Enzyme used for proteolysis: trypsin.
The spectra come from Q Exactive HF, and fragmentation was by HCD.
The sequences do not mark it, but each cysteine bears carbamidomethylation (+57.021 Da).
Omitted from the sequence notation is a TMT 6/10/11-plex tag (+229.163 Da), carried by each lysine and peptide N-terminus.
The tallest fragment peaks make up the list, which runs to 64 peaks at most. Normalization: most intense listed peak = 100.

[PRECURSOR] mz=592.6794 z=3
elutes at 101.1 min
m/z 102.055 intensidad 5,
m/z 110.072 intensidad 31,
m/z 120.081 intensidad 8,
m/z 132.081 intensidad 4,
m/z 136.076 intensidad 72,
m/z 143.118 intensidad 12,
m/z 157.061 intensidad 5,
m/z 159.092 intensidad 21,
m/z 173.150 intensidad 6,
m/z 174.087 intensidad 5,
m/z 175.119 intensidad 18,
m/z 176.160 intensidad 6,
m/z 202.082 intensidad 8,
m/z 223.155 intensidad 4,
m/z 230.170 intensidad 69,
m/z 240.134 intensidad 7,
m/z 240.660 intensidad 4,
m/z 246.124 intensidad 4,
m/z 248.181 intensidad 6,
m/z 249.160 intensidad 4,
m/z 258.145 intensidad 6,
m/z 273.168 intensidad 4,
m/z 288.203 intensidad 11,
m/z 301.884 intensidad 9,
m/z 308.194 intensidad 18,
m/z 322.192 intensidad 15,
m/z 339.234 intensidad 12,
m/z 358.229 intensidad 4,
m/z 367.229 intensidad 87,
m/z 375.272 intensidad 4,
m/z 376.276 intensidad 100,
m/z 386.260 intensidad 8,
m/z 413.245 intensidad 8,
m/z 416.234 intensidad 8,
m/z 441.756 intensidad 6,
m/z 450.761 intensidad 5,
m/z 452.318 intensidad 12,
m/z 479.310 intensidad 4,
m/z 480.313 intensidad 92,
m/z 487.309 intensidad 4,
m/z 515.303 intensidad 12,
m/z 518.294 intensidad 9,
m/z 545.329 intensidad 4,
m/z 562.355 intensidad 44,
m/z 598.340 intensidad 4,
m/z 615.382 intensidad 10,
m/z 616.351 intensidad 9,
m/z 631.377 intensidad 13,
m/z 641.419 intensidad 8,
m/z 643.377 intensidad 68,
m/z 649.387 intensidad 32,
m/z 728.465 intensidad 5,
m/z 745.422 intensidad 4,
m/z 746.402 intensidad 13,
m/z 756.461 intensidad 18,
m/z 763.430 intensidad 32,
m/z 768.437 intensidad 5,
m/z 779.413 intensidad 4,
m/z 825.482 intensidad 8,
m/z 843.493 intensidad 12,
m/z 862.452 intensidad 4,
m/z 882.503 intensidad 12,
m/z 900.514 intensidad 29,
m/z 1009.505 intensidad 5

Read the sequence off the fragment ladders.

Charge 3+ and m/z 592.6794 put the neutral mass of the precursor at 1775.016 Da.

Start at 19.018 (water plus a proton) and follow the y series from the C-terminus:
y1 376.276: +357.258 = K(+229.16)
y2 562.355: +186.079 = W
y3 649.387: +87.032 = S
y4 763.430: +114.043 = N
Step from the last y ion to MH+: 1012.59 = a gap, not read here

b series, read from the N-terminus, beginning at a proton (1.007):
b1 367.229: +366.222 = H with the terminal +229.16
b2 480.313: +113.084 = L/I
b3 643.377: +163.064 = Y
b4 756.461: +113.084 = L/I
b5 843.493: +87.032 = S
b6 900.514: +57.021 = G

From b 900.514, y 763.430 and the neutral mass: 113.09 = L/I

Matched peptide: HIYLSGINSWK. Calculated mass: 1775.014 Da. These steps cannot tell L from I.

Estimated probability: 99%
Assigned peaks: 110.072 immonium H | 136.076 immonium Y | 159.092 immonium W | 174.087 NS-CO internal | 202.082 NS internal | 230.170 cleaved tag | 240.134 LSG-H2O internal | 240.660 b2^2 | 258.145 LSG internal | 273.168 y2-NH3^2 | 322.192 b3^2 | 339.234 a1 | 367.229 b1 | 376.276 y1 | 413.245 b5-H2O^2 | 441.756 b6-H2O^2 | 450.761 b6^2 | 452.318 a2 | 480.313 b2 | 545.329 y2-NH3 | 562.355 y2 | 615.382 a3 | 631.377 y3-H2O | 643.377 b3 | 649.387 y3 | 728.465 a4 | 745.422 y4-H2O | 746.402 y4-NH3 | 756.461 b4 | 763.430 y4 | 825.482 b5-H2O | 843.493 b5 | 882.503 b6-H2O | 900.514 b6